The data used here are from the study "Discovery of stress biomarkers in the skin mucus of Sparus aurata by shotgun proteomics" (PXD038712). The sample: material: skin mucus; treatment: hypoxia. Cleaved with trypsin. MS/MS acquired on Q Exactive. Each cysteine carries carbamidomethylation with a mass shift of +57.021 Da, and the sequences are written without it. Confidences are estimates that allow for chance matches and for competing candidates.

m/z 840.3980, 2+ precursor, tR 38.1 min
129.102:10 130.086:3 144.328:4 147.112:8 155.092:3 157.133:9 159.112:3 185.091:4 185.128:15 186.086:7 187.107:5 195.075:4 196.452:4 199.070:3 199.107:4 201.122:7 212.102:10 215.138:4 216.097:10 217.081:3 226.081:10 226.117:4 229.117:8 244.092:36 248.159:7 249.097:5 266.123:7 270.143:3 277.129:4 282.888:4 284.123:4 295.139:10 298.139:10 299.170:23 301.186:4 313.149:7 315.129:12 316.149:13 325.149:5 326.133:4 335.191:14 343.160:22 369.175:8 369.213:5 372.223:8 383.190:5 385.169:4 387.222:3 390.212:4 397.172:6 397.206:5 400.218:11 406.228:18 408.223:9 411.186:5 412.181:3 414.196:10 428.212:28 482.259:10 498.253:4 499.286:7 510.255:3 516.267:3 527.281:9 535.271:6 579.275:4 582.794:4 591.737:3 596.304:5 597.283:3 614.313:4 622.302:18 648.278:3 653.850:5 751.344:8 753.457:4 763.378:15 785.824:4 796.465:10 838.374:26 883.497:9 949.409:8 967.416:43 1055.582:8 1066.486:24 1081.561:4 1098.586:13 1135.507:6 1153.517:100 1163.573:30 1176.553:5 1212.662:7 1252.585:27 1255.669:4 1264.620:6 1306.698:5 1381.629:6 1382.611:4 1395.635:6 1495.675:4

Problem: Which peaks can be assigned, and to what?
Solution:
  147.112 y1
  248.159 y2
  335.191 y3
  406.228 y4
  535.271 y5
  622.302 y6
  751.344 y7
  838.374 y8
  967.416 y9
  1066.486 y10
  1153.517 y11
  1252.585 y12
  1381.629 y13
  1495.675 y14
  185.128 b2
  299.170 b3
  428.212 b4
  527.281 b5
  614.313 b6
  129.102 y1-H2O
  130.086 y1-NH3
  949.409 y9-H2O
  1135.507 y11-H2O
  411.186 b4-NH3
  510.255 b5-NH3
  596.304 b6-H2O
  597.283 b6-NH3
  157.133 a2
  400.218 a4
  499.286 a5
  159.112 internal-VS-CO
  186.086 internal-AN
  187.107 internal-VS
  199.070 internal-ES-H2O
  216.097 internal-NE-CO
  217.081 internal-ES
  226.081 internal-NE-H2O
  244.092 internal-NE
  315.129 internal-ANE
  325.149 internal-NEV-H2O
  343.160 internal-NEV
  414.196 internal-ANEV

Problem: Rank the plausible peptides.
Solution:
* LANEVSVESESEASTK (confidence 0.90)
Looks chimeric with: LDSVTPTTTPTESTTK, 2+, precursor 839.93. Ions: b2 229.117, b3 316.149, b5 516.267, y7 763.378, y11 1163.573, y12 1264.620